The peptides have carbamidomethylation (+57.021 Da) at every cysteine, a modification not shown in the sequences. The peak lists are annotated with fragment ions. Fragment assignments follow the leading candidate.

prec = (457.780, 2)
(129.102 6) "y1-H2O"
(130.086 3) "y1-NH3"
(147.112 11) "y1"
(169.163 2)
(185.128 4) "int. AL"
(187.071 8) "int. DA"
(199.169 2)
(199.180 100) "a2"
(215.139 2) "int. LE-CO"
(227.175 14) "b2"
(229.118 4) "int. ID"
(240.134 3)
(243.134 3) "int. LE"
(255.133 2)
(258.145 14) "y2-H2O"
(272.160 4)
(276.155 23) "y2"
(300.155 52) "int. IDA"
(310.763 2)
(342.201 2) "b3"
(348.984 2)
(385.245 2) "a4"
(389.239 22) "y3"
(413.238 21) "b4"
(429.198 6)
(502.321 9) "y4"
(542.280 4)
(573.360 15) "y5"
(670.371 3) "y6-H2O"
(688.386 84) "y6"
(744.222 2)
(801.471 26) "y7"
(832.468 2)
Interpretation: LIDALLEK, low; LLDALLEK, low

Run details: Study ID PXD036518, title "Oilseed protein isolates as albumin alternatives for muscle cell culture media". Sample conditions: organism: Brassica napus; material: rapeseed protein isolate; extract: alkaline extraction, acid precipitation, soluble at pH 7.2, ultrafiltration 3 kDa. Digestion enzyme: trypsin. MS instrument: Orbitrap Exploris 480 | fragmentation: HCD.